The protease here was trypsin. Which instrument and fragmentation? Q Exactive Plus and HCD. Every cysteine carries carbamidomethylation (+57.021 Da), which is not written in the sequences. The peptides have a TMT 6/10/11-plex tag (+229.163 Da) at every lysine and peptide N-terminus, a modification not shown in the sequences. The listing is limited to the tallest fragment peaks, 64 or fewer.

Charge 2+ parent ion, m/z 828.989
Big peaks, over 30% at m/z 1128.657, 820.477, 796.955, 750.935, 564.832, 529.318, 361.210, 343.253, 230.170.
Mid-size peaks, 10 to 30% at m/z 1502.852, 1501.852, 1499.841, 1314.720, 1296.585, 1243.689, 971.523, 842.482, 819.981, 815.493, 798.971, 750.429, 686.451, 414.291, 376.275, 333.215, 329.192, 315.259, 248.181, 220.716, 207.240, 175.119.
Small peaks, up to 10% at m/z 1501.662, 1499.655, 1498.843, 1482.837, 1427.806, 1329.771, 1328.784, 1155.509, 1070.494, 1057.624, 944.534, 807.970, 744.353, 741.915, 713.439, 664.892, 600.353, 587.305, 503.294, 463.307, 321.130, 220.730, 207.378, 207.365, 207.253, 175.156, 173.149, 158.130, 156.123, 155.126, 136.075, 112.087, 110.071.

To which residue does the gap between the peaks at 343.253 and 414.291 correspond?
The spacing comes out at 71.038. That corresponds to alanine (A), residue mass 71.037.

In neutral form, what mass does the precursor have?
First m/z − 1.00728, then × 2: 1655.963 Da.

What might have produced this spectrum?
LADALEEKPGR (confidence 99%)

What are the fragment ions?
175.12 = y1+, 329.19 = y3+, 686.45 = y4+, 815.49 = y5+, 944.53 = y6+, 1057.62 = y7+, 1128.66 = y8+, 564.83 = y8++, 1243.69 = y9+, 1314.72 = y10+, 343.25 = b1+, 414.29 = b2+, 529.32 = b3+, 600.35 = b4+, 713.44 = b5+, 842.48 = b6+, 971.52 = b7+, 1328.78 = b8+, 664.89 = b8++, 315.26 = a1+, 819.98 = p-H2O++, 820.48 = p-NH3++, 112.09 = immonium R-NH3, 230.17 = intact tag
Likely co-fragmented peptide: MPEMSGYEVTQR/2 at m/z 828.90, with 503.29 = y4+, 587.31 = b3+, 1070.49 = y9+, 1296.59 = y11+